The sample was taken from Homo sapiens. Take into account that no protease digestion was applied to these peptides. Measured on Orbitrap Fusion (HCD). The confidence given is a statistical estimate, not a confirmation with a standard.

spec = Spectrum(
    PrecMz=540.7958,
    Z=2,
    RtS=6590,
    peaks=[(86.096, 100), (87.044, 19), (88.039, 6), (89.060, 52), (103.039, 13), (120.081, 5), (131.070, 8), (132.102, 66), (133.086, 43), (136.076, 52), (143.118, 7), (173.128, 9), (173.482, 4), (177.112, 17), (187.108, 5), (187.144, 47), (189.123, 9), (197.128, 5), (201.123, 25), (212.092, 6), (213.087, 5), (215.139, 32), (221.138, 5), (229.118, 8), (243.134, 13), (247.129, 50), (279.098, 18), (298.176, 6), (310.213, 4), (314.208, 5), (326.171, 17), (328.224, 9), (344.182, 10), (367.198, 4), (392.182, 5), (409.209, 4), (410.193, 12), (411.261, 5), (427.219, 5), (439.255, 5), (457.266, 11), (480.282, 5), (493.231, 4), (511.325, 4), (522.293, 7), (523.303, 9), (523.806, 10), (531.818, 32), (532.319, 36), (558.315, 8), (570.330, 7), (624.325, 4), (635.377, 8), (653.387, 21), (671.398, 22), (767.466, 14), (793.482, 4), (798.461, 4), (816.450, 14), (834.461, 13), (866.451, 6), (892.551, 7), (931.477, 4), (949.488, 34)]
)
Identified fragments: 132.102: y1 +L; 247.129: y2 +D; 410.193: y3 +Y; 624.325: y5 +TL; 866.451: y7 +LE; 215.139: b2 +TI; 328.224: b3 +L; 457.266: b4 +E; 558.315: b5 +T; 671.398: b6 +L; 834.461: b7 +Y; 949.488: b8 +D; 229.118: y2-H2O; 392.182: y3-H2O; 197.128: b2-H2O; 310.213: b3-H2O; 439.255: b4-H2O; 653.387: b6-H2O; 816.450: b7-H2O; 931.477: b8-H2O; 187.144: a2; 243.134: internal-LE; 279.098: internal-YD; 326.171: internal-LET-H2O; 344.182: internal-LET; 493.231: internal-TLYD; 86.096: imm L/I; 88.039: imm D; 136.076: imm Y
Suggested sequence: TILETLYDL (0.99)
Modified residues: none
Formula: C50H81N9O17
Theoretical neutral mass: 1079.5750 Da
Explained intensity: 60%
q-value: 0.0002
Organism: Homo sapiens
Measured neutral mass: 1079.577 Da
Probably mixed in: SLLPPTALVGL (2+, m/z 540.84): 189.123: y2; 201.123: b2; 314.208: b3; 411.261: b4; 767.466: y8; 793.482: b8; 892.551: b9